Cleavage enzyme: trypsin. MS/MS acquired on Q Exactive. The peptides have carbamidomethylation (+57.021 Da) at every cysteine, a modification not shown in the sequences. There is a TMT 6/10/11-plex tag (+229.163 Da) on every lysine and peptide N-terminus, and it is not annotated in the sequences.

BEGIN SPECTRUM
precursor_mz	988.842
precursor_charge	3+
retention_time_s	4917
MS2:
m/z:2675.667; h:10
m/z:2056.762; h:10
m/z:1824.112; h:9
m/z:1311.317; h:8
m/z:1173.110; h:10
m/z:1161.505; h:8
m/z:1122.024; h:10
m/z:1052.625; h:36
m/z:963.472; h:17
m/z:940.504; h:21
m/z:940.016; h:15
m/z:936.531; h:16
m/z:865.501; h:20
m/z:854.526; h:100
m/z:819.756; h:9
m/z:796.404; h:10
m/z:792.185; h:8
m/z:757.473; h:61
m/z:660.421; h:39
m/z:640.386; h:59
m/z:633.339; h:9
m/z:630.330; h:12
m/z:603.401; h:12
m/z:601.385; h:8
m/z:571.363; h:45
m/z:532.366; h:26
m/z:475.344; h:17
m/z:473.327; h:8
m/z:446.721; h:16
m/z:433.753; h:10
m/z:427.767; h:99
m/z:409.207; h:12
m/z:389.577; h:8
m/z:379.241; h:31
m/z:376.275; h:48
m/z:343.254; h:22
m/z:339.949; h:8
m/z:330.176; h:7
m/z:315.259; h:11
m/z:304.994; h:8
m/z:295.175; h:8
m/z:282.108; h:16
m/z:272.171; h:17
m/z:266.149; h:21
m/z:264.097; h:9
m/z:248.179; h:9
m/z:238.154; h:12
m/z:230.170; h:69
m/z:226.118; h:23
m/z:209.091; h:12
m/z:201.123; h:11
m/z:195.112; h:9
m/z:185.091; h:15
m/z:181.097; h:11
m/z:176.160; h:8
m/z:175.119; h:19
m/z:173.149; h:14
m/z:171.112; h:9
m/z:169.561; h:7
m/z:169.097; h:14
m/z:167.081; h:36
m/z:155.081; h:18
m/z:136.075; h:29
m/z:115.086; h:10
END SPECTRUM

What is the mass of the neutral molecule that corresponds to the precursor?
It comes to 2963.504 Da, via (m/z − 1.00728) × 3.

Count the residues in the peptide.
25 amino acid residues.

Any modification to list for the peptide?
Yes. Modification list: phosphorylation on S4.

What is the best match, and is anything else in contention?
{"LLDS(+79.97)PGAATEYSDPSVPTPPGAGVK": 0.99}

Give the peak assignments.
imm(Y) at 136.075, internal PG at 155.081, internal PS-H2O at 167.081, internal PS at 185.091, internal PP at 195.112, internal PGA at 226.118, tag ion at 230.170, a(1) at 315.259, b(1) at 343.254, y(1) at 376.275, y(6)^2 at 379.241, y(7)^2 at 427.767, y(2) at 475.344, y(3) at 532.366, b(3) at 571.363, y(4) at 603.401, b(4)-H3PO4 at 640.386, y(5) at 660.421, y(6) at 757.473, y(7) at 854.526, b(7)-H3PO4 at 865.501, b(8)-H3PO4 at 936.531, b(7) at 963.472, y(9) at 1052.625